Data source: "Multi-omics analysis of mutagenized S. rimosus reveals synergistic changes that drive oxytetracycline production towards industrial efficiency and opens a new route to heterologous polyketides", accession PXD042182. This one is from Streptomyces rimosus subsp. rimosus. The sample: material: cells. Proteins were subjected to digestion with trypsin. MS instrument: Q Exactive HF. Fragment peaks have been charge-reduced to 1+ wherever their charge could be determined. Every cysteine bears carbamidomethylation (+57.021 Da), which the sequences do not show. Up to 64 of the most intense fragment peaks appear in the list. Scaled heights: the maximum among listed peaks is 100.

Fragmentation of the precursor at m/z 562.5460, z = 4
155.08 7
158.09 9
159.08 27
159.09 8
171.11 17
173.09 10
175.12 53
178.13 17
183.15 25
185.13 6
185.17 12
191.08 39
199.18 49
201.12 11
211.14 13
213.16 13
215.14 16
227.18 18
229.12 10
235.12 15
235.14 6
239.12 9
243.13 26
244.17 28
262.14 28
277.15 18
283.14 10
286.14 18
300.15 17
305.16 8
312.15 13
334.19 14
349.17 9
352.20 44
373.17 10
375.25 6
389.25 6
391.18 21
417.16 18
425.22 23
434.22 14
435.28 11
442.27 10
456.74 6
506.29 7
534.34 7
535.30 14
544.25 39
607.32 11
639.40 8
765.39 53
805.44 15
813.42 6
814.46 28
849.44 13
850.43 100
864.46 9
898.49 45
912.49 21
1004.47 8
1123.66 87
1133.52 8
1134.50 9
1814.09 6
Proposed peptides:
#1 VLDKDGNAVLEQTVSAGDIFR (90%)
Elemental formula: C97H159N27O34
Monoisotopic mass: 2246.1543 Da
Precursor error: +0.3 ppm
Bonds covered: 9 of 20
Neutral mass: 2246.155 Da
Order not shown by the fragments: V1-L2, D3-A8, L10-T13, S15-A16, I19-F20
Assigned peaks: 158.09 is y1-17, 175.12 is y1, 185.17 is a2, 213.16 is b2, 277.15 is b5-18(2+), 305.16 is y2-17, 435.28 is y3, 456.74 is b9(2+), 607.32 is y5, 765.39 is y7, 813.42 is b8, 849.44 is b17(2+), 864.46 is y8, 912.49 is b9